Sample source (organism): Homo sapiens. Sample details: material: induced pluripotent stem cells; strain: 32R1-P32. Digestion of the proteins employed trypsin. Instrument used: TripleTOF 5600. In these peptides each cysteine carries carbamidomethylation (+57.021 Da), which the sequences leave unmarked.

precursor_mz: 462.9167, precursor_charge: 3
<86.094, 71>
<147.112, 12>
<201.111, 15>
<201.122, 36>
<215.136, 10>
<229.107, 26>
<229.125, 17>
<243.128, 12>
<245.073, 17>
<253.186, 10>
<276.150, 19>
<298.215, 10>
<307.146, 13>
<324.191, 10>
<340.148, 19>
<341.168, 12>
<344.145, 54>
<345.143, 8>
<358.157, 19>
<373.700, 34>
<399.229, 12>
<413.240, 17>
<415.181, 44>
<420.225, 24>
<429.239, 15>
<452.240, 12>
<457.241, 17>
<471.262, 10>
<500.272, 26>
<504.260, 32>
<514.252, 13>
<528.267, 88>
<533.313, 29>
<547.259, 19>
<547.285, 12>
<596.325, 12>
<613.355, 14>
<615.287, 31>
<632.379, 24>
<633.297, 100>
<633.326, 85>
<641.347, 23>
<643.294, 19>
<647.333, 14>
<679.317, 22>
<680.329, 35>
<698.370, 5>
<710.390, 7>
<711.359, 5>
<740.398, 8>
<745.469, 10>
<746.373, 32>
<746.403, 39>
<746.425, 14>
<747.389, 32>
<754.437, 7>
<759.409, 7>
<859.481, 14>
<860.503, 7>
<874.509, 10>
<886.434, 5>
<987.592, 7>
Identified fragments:
mz,ion
86.094,L/I immonium
147.112,y1
201.122,a2
276.150,y2
344.145,b3
373.700,y6(2+)
413.240,internal DLAL
415.181,internal DDLA
457.241,p-17(3+)
500.272,a5
504.260,y4
528.267,b5
613.355,a6
615.287,y5-18
633.297,y5
641.347,b6
746.403,y6
754.437,b7
859.481,y7
Proposed peptides:
1. LDDLALLEDLEK | firm
PTMs: none | Formula: C61H103N13O23 | Theoretical neutral mass: 1385.7290 Da | Error: -0.5 ppm | Share of listed intensity explained: 49% | Cleavages seen: 7 of 11 | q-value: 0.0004 | From protein: Serine/threonine-protein kinase PRP4 homolog (PRP4K, Q13523) | Location: 100-111 | Order not shown by the fragments: L1-D3, L4-A5, D9-L10